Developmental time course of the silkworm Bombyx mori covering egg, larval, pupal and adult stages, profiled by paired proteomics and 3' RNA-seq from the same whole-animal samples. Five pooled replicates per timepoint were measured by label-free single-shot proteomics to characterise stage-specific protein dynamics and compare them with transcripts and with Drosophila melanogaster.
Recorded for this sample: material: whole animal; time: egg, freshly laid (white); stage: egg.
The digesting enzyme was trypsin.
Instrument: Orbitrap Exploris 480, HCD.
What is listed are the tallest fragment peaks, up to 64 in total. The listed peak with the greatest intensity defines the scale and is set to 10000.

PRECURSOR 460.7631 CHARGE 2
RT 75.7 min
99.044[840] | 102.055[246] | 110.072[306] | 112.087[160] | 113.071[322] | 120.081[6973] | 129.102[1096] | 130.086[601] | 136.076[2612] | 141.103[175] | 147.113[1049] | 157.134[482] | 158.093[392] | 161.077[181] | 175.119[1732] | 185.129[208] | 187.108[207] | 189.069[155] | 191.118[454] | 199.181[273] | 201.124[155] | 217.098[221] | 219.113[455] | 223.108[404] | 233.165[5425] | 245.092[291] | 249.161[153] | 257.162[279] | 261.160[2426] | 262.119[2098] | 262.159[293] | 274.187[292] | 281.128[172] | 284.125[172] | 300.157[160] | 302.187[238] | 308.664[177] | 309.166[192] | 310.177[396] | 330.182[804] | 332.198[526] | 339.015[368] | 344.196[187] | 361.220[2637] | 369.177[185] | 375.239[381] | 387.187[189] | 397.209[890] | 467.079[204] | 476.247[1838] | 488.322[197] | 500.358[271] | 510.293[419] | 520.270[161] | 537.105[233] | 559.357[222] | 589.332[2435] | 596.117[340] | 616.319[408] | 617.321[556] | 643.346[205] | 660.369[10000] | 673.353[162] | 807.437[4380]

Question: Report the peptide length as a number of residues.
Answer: Residue count: 8.

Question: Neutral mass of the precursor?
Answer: 919.512 Da, from (m/z − 1.00728) × 2.

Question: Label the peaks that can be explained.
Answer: 660.369 y(6), 120.081 imm. F, 233.165 a(2), 807.437 y(7), 361.220 y(3), 589.332 y(5), 261.160 b(2), 476.247 y(4), 175.119 y(1), 332.198 b(3), 157.134 int AI-CO, 219.113 int FA, 191.118 int FA-CO, 158.093 y(1)-NH3, 274.187 y(2), 257.162 y(2)-NH3, 185.129 int AI, 187.108 int SV, 643.346 y(6)-NH3, 387.187 int AIDS, 344.196 y(3)-NH3, 112.087 imm. R-NH3, 300.157 int AID

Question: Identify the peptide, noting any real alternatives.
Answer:
1. IFAIDSVR (confidence 0.99)

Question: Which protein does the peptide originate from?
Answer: Dynein heavy chain, cytoplasmic (A0A8R2M4E9), residues 712 to 719 (other genes whose proteins hold it: 4).

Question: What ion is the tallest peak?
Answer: That's y(6) at m/z 660.369, in other words the last 6 residues (AIDSVR), charge 1+.